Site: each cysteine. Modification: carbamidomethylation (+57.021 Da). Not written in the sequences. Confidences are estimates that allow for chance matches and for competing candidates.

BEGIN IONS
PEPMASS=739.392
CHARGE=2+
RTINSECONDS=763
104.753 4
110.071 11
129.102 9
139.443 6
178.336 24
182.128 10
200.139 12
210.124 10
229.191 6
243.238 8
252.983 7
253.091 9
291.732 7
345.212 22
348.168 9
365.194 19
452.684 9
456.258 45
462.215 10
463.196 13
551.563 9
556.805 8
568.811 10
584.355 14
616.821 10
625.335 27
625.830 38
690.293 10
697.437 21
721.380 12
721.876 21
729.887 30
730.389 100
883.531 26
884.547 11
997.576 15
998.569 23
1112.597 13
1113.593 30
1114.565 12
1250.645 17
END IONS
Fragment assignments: 110.071 [Imm-H] | 200.139 [a2] | 210.124 [b2-18] | 348.168 [b3-17] | 365.194 [b3] | 456.258 [y4] | 462.215 [b4-18] | 463.196 [b4-17] | 584.355 [y5] | 616.821 [y11-18^2] | 625.830 [y11^2] | 697.437 [y6] | 730.389 [prec-18^2] | 883.531 [y8] | 998.569 [y9] | 1113.593 [y10] | 1250.645 [y11]
What it could be:
#1 QVHDN(+0.98)SVLKPSPR (99%)
Molecular formula: C63H104N20O21; Explained intensity: 58%; Source protein: Cell shape-determining protein MreB (mreB, H9L4S9); Position in protein: 97-109; Organism: Vibrio cholerae; Precursor neutral mass: 1476.769 Da; Order taken from the database: Q1-V2, S6-V7, P10-R13

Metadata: Species of origin: Vibrio cholerae O1 biovar El Tor str. N16961. Sample details: strain: N16961; material: membrane fraction; fraction: gel band 10. Cleaved with trypsin. The mass spectrometer was Orbitrap Fusion Lumos.